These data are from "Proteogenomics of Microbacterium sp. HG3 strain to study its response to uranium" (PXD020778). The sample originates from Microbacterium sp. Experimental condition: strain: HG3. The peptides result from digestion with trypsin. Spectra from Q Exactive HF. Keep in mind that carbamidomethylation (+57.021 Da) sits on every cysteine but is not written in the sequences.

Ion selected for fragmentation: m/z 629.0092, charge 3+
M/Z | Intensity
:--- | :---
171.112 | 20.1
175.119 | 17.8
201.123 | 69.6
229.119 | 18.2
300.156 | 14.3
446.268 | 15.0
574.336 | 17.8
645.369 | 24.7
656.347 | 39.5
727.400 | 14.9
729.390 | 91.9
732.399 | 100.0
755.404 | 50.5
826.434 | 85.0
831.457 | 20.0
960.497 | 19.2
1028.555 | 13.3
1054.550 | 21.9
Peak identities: 175.119 (y1 +R) | 446.268 (y4 +ALS) | 574.336 (y5 +Q) | 645.369 (y6 +A) | 732.399 (y7 +S) | 831.457 (y8 +V) | 960.497 (y9 +E) | 656.347 (b6) | 755.404 (b7 +V) | 826.434 (b8 +A) | 1054.550 (b10 +VE) | 171.112 (internal AV) | 201.123 (internal LS) | 229.119 (internal VE) | 300.156 (internal AVE)
Peptide: ERAVEAVAVEVSAQALSR (99%)
Calculated monoisotopic mass: 1884.0065 Da; Share of listed intensity explained: 82%; Bonds covered: 10 of 17; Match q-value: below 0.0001; Order not shown by the fragments: E1-A6, A15-S17